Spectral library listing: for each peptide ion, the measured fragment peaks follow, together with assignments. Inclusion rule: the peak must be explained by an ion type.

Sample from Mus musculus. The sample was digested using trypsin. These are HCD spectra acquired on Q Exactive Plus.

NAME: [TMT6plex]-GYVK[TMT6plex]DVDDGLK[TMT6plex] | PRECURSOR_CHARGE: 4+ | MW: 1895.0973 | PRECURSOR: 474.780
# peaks
m=136.0753 i=25 (immonium Y)
m=187.1073 i=63 (internal-DV-CO)
m=203.0656 i=12 (internal-DD-CO)
m=215.1021 i=31 (internal-DV)
m=230.1696 i=319 (intact tag)
m=231.0602 i=30 (internal-DD)
m=245.1823 i=20 (y2^2)
m=287.1907 i=52 (b1)
m=288.0815 i=12 (internal-DDG)
m=330.1284 i=12 (internal-DVD)
m=359.2474 i=20 (y1-NH3)
m=376.2746 i=1000 (y1)
m=422.2586 i=43 (a2)
m=450.2538 i=190 (b2)
m=453.7929 i=239 (b4^2)
m=489.3586 i=72 (y2)
m=511.3064 i=685 (b5^2)
m=521.3275 i=15 (a3)
m=546.3799 i=80 (y3)
m=549.3220 i=36 (b3)
m=560.8405 i=68 (b6^2)
m=609.3490 i=13 (b7-H2O^2)
m=618.3539 i=123 (b7^2)
m=661.4042 i=26 (y4)
m=666.8602 i=38 (b8-H2O^2)
m=675.8667 i=145 (b8^2)
m=687.3835 i=13 (internal-K[TMT6plex]DVD)
m=695.3698 i=13 (b9-H2O^2)
m=695.8726 i=13 (b9-H2O^2 isotope)
m=704.3771 i=136 (b9^2)
m=758.4220 i=10 (y5-H2O)
m=776.4333 i=15 (y5)
Chance of being right: 99%

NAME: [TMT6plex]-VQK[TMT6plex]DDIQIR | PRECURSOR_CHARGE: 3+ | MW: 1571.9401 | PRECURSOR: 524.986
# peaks
m=101.0711 i=76 (immonium Q)
m=112.0869 i=71 (immonium R-NH3)
m=157.1078 i=36 (y1-H2O)
m=158.0919 i=243 (y1-NH3)
m=175.1184 i=832 (y1)
m=214.1543 i=24 (internal-IQ-CO)
m=230.1694 i=810 (intact tag)
m=242.1490 i=46 (internal-IQ)
m=271.1756 i=92 (y2-NH3)
m=288.2021 i=61 (y2)
m=301.2425 i=105 (a1)
m=329.2371 i=137 (b1)
m=399.2345 i=26 (y3-NH3)
m=407.7812 i=38 (b3^2)
m=416.2586 i=35 (y3)
m=457.2946 i=56 (b2)
m=465.2928 i=193 (b4^2)
m=519.3114 i=59 (parent-NH3^3)
m=522.8065 i=1000 (b5^2)
m=529.3440 i=408 (y4)
m=558.8305 i=25 (y7^2)
m=579.3486 i=161 (b6^2)
m=588.3170 i=24 (internal-K[TMT6plex]DD)
m=613.8525 i=30 (y8-H2O^2)
m=614.3472 i=36 (y8-NH3^2)
m=622.8594 i=118 (y8^2)
m=643.3763 i=258 (b7^2)
m=644.3724 i=262 (y5)
m=716.3721 i=39 (internal-QK[TMT6plex]DD)
m=759.3954 i=30 (y6)
Chance of being right: 99%